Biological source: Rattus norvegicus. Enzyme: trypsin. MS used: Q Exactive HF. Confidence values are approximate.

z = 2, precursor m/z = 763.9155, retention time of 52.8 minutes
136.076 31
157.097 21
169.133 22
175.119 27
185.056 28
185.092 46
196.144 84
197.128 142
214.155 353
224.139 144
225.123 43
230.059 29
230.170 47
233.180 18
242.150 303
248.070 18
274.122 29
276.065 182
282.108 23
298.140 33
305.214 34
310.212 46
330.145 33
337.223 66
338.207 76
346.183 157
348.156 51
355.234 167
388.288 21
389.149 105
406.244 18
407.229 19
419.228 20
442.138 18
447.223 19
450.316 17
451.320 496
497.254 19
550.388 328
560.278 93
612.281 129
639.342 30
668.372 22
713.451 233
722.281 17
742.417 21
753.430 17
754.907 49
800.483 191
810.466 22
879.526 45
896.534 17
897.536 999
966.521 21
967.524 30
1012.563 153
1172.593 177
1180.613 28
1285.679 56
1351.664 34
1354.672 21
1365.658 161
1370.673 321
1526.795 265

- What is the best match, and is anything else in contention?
  QLIC[Carbamidomethyl]DPSYVK[TMTpro]
Chance of being right: 99%

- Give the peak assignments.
  imm Y = 136.076; internal-PS-28 = 157.097; internal-PS = 185.092; a(2) = 214.155; b(2)-18 = 224.139; b(2)-17 = 225.123; b(2) = 242.150; internal-C[Carbamidomethyl]D-28 = 248.070; internal-IC[Carbamidomethyl] = 274.122; internal-C[Carbamidomethyl]D = 276.065; cleaved tag = 305.214; internal-PSY-18 = 330.145; b(3)-18 = 337.223; b(3)-17 = 338.207; internal-PSY = 348.156; b(3) = 355.234; internal-IC[Carbamidomethyl]D = 389.149; internal-PSYV = 447.223; y(1) = 451.320; b(4)-18 = 497.254; y(2) = 550.388; b(5)-18 = 612.281; y(3) = 713.451; p-18^2+ = 754.907; y(4) = 800.483; y(5)-18 = 879.526; y(5) = 897.536; y(6) = 1012.563; y(7) = 1172.593; y(8) = 1285.679